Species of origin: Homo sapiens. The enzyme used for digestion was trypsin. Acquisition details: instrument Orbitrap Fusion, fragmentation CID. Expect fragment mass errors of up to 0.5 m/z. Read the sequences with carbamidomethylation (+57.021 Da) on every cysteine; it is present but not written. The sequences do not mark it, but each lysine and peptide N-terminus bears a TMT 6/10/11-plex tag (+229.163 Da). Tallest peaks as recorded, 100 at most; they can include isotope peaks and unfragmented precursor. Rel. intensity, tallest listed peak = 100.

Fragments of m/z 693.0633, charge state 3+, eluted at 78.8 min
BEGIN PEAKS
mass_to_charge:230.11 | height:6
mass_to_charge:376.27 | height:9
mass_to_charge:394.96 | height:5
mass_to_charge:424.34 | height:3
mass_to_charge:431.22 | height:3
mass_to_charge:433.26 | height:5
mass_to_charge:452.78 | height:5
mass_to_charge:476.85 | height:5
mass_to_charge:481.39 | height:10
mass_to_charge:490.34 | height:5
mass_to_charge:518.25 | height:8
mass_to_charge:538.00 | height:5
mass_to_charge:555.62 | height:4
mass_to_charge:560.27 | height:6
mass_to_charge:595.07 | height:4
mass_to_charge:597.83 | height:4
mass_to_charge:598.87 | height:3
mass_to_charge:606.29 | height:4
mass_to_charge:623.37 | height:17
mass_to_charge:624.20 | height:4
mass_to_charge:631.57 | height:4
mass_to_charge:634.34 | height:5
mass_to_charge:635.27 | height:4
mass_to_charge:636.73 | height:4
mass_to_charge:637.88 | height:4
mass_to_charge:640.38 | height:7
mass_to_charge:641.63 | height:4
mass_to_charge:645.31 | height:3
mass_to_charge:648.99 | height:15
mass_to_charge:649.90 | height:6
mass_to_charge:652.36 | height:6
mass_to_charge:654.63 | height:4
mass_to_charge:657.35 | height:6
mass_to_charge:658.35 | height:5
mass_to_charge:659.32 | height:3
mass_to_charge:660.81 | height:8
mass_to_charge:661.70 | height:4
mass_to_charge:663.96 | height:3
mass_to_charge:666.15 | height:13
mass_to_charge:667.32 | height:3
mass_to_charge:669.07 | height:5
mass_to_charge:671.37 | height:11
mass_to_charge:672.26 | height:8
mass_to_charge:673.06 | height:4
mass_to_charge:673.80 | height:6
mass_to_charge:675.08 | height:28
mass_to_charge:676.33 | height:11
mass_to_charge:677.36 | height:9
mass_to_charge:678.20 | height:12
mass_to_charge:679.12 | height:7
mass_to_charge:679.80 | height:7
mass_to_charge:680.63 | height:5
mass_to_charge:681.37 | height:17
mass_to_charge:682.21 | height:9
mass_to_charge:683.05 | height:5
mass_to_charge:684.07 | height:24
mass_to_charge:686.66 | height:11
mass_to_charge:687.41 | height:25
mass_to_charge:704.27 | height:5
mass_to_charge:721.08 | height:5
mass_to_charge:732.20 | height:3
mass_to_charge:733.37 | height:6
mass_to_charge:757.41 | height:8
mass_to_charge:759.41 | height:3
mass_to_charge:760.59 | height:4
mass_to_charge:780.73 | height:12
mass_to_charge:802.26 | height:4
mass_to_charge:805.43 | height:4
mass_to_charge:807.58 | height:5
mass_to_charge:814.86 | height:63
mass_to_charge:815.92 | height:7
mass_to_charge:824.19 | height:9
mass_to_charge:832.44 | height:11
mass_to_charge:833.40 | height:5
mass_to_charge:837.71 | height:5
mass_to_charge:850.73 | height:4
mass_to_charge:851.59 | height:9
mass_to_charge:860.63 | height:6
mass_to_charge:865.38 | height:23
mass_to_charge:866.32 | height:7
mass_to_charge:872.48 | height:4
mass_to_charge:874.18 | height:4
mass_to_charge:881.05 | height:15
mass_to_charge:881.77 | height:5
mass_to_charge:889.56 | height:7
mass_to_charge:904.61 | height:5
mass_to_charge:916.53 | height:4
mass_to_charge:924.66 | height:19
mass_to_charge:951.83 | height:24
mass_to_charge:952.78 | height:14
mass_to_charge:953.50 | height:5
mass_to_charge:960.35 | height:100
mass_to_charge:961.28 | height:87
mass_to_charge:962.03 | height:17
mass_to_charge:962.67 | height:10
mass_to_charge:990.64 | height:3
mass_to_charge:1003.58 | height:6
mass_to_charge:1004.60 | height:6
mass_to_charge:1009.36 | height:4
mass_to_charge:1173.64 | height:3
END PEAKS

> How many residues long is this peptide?
The peptide has 13 residues.

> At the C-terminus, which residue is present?
The residue is lysine (K).

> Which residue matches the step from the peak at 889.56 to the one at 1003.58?
The residue mass of asparagine (N) is 114.04, which matches the gap of 114.02.

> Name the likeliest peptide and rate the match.
SNSWQGNLGGNKK
P(correct): 0.99

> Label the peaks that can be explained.
814.86 is y11-18^2 | 623.37 is y8^2 | 881.05 is y12^2 | 780.73 is y10^2 | 832.44 is b5 | 481.39 is y5^2 | 851.59 is b12^2 | 824.19 is y11^2 | 376.27 is y1 | 518.25 is b3 | 889.56 is b6 | 1003.58 is b7 | 833.40 is b5 13C | 704.27 is b4 | 904.61 is y4 | 490.34 is a3 | 1173.64 is b9 | 431.22 is b2

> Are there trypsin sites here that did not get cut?
No cut occurred after K12, so the count is 1.

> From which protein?
Disintegrin and metalloproteinase domain-containing protein 22 (ADAM22, Q9P0K1), residues 832 to 844.